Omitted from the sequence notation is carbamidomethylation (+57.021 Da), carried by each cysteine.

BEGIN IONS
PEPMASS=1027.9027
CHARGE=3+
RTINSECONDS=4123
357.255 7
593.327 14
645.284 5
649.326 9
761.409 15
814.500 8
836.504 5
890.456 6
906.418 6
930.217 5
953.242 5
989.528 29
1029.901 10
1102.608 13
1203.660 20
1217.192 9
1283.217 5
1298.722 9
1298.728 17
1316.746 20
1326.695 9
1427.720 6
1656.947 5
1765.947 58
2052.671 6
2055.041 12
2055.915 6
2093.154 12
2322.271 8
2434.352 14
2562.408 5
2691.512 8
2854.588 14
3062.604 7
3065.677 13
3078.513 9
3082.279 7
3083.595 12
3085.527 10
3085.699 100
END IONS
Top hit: DIYKEIQVLTLPQLTSFYDSEIKPLK
Probability correct: 90%
Precursor mass error: +5.7 ppm
Matched intensity: 45%
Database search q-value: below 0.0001
Organism: Chryseobacterium nematophagum
Observed mass: 3080.686 Da
Peak annotations: {"357.255": "y3", "814.500": "y7", "1326.695": "y11", "1427.720": "y12", "1765.947": "y15", "2093.154": "y18", "1217.192": "y21(2+)", "2562.408": "y22", "649.326": "b5", "890.456": "b7", "989.528": "b8", "1102.608": "b9", "1203.660": "b10", "1316.746": "b11", "593.327": "b10-H2O(2+)", "1298.728": "b11-H2O"}

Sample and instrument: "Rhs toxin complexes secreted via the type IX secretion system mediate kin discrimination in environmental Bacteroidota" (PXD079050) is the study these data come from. Organism of origin: Chryseobacterium nematophagum. Recorded for this sample: material: culture supernatant (secreted proteins); time: overnight culture; extract: TCA precipitation. Proteolytic enzyme: trypsin. Instrument for these spectra: timsTOF HT.